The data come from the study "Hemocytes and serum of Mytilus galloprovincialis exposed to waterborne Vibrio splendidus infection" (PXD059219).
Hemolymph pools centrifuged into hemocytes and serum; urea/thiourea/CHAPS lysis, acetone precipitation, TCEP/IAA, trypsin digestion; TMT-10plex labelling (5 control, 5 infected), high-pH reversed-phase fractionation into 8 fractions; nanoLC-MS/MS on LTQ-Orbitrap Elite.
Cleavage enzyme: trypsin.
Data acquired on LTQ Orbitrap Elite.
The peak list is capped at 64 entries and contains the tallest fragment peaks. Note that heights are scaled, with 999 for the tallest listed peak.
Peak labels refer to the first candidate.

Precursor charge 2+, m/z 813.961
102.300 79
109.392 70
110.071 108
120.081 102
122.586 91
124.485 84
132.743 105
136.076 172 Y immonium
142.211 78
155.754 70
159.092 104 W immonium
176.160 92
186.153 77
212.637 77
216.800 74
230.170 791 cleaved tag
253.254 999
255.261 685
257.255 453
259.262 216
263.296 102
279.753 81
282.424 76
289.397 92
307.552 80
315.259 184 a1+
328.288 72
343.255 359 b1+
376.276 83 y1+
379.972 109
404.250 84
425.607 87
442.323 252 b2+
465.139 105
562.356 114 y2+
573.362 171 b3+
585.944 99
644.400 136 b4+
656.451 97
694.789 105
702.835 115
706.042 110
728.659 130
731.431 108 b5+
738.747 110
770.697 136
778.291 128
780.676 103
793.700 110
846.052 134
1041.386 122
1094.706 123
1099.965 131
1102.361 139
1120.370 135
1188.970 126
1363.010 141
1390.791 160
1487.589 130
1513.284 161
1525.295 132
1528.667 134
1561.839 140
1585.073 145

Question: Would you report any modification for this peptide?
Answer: Yes: a TMT 6/10/11-plex tag on the N-terminus and a TMT 6/10/11-plex tag on K10.

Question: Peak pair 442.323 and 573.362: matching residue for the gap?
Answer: A gap of 131.039 fits methionine (M), residue mass 131.040.

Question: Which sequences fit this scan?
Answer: [+229.1629]-LVMASGYNWK[+229.1629]
Est. probability: 0.99